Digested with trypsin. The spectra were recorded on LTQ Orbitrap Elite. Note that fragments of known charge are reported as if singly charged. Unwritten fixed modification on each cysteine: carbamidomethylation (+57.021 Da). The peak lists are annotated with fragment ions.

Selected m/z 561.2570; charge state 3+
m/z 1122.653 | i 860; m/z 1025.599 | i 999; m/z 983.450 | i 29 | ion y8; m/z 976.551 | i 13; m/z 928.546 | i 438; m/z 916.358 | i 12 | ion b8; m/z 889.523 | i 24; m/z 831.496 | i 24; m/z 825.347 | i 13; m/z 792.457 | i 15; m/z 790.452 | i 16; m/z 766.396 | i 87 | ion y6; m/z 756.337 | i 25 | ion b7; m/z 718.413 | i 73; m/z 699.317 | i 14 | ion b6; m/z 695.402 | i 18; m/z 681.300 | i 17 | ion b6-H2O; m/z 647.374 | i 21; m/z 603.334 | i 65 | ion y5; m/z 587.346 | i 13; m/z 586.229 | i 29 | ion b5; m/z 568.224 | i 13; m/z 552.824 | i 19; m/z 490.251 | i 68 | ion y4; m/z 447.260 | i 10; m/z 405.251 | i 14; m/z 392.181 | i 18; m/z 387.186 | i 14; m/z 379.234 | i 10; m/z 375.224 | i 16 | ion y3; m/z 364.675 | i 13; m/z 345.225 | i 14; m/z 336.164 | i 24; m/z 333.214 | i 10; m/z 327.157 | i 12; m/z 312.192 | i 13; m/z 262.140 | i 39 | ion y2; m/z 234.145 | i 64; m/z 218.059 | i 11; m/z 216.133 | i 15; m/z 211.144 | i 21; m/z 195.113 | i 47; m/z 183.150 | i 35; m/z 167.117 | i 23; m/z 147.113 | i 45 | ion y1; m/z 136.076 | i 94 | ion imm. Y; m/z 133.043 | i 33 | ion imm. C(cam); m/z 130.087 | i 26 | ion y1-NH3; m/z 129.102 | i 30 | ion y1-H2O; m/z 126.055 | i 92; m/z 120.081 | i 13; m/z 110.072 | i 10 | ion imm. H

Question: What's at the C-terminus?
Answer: Lysine, K.

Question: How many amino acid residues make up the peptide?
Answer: The peptide is 14 residues long.

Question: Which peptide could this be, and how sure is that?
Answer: TMHDTIGCYLDIDK
Match confidence: 0.99
Also possible: none found

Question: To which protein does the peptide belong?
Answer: ATP-dependent RNA helicase DDX1 (DDX1, Q92499), residues 187 to 200.